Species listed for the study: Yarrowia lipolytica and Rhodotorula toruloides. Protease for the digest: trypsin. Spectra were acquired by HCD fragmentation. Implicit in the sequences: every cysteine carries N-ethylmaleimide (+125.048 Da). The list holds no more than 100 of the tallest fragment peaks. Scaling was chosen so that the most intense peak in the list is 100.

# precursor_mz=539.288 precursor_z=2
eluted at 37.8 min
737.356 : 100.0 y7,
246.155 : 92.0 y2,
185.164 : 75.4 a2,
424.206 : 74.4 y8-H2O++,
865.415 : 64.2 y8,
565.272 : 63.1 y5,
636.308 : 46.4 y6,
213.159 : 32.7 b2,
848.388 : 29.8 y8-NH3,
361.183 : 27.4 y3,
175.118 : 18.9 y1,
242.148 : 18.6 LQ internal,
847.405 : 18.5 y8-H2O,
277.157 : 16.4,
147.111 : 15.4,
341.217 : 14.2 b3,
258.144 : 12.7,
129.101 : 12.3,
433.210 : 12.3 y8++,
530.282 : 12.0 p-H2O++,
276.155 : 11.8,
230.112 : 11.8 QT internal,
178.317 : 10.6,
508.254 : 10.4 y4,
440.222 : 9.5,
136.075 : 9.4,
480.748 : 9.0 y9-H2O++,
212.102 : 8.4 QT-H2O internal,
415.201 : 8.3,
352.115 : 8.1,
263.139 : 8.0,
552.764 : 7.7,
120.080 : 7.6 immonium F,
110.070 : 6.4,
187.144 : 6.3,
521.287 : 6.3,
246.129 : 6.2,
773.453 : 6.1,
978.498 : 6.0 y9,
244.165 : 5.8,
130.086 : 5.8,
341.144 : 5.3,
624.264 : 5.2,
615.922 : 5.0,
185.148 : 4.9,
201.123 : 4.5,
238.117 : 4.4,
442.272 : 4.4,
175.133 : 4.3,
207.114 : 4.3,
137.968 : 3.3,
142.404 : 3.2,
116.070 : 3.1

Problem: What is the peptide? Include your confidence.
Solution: VLQTAGFDAR (99%)